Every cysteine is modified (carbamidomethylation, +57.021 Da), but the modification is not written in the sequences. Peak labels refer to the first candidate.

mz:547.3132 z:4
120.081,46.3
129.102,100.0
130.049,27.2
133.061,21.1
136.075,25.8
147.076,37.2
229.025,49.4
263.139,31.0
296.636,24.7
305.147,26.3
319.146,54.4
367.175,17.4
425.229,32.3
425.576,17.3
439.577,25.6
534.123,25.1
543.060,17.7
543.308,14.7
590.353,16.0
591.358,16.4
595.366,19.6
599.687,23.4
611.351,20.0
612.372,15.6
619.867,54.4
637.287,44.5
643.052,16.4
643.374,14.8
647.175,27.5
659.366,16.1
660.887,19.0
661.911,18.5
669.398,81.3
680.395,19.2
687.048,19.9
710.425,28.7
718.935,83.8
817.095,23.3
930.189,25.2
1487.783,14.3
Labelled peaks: y14++ at 718.935; y13++ at 669.398; b5++ at 319.146; y12++ at 619.867; b5 at 637.287; b7++ at 425.229; y14-NH3++ at 710.425; y1 at 133.061; y12-NH3++ at 611.351; y17+++ at 595.366; y13-NH3++ at 660.887; p-NH3++++ at 543.060; b6-NH3++ at 367.175; y11++ at 591.358; p-NH3++++ 13C at 543.308
Suggested sequence: KNCPHIVVGTPGRILALARN
Estimated probability: 0.90
Competing matches: -
Modified residues: only the fixed ones; Elemental formula: C95H164N32O25S; Matched intensity: 43%; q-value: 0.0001; Protein: Spliceosome RNA helicase DDX39B (DDX39B, Q13838); Location: 163-182; Precursor neutral mass: 2185.224 Da; Order taken from the database: K1-C3, P4-H5, T10-R19

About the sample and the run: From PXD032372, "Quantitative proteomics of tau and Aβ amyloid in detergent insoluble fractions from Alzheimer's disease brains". organism=Homo sapiens. Sample details: material: frontal cortex; clinical group: Alzheimer's disease. Enzymatic digestion was performed using Lys-N. Fragmentation was carried out by HCD, with Orbitrap Eclipse as the instrument.